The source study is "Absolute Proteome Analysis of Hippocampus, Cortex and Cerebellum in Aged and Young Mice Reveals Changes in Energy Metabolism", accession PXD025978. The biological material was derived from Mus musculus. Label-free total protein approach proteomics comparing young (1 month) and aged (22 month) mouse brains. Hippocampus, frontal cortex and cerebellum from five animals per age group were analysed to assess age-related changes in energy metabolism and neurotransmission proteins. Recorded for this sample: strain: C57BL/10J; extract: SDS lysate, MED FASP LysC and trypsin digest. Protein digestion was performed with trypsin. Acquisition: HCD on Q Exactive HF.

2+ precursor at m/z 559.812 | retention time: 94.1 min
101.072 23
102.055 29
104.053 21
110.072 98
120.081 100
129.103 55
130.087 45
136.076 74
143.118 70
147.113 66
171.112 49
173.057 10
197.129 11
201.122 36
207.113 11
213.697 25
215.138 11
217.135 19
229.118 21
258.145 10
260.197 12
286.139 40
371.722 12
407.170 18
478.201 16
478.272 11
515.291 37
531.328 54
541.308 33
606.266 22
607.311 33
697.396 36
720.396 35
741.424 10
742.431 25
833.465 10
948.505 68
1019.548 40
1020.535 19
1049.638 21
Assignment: VADLIESMLK, 99%
Intensity explained: 44%
Backbone bonds with an ion: 8 of 9
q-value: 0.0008
From protein: L-lactate dehydrogenase B chain (Ldhb, P16125)
Species: Mus musculus
Termini: one end was not made by the enzyme
Residues the ladder does not order: S7-M8
Annotation: y1 = 147.113; y2 = 260.197; y4 = 478.272; y5 = 607.311; y6 = 720.396; y8 = 948.505; y9 = 1019.548; b2 = 171.112; b3 = 286.139; y1-H2O = 129.103; y1-NH3 = 130.087; a2 = 143.118; a3 = 258.145; imm(E) = 102.055; imm(M) = 104.053